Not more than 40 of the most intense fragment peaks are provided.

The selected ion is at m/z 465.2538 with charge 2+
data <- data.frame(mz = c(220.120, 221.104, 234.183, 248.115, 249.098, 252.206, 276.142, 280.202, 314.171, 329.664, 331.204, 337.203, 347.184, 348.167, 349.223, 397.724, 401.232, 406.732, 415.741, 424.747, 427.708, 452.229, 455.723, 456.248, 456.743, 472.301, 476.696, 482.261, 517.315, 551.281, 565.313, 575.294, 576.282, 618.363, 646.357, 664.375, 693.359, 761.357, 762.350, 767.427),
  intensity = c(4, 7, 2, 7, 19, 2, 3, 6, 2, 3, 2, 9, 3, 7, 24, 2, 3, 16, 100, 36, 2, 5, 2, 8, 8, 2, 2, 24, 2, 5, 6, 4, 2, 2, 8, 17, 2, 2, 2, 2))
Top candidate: QHVIDGEK(+4.03)
ID confidence: very strong, 99%
Modifications: a SILAC label on K8; Chemical formula: C39H60[2H]4N12O14; Mass error: +1.6 ppm; Bond coverage: 4 of 7; Protein match: Proliferation-associated protein 2G4 (PA2G4, Q9UQ80); Location: 192-199; Organism: Homo sapiens; Measured neutral mass: 928.493 Da; Residues whose order the peaks leave open: Q1-H2, G6-K8
What each peak is: 337.203 -> y(3); 452.229 -> y(4); 565.313 -> y(5); 664.375 -> y(6); 248.115 -> b(2)-H2O; 249.098 -> b(2)-NH3; 347.184 -> b(3)-H2O; 348.167 -> b(3)-NH3; 575.294 -> b(5)-H2O; 576.282 -> b(5)-NH3; 761.357 -> b(7)-H2O; 762.350 -> b(7)-NH3; 456.248 -> precursor-H2O(2+); 456.743 -> precursor-NH3(2+)

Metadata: The sample was sourced from Homo sapiens. Recorded for this sample: strain: Jurkat (CD22BBz CAR clone) co-incubated with NALM6; material: cells; time: 15 min co-incubation; extract: phosphopeptides (TiO2 and Fe-NTA enrichment); fraction: high pH fraction 11. Protease used: trypsin. Instrument: Q Exactive HF-X; fragmentation: HCD.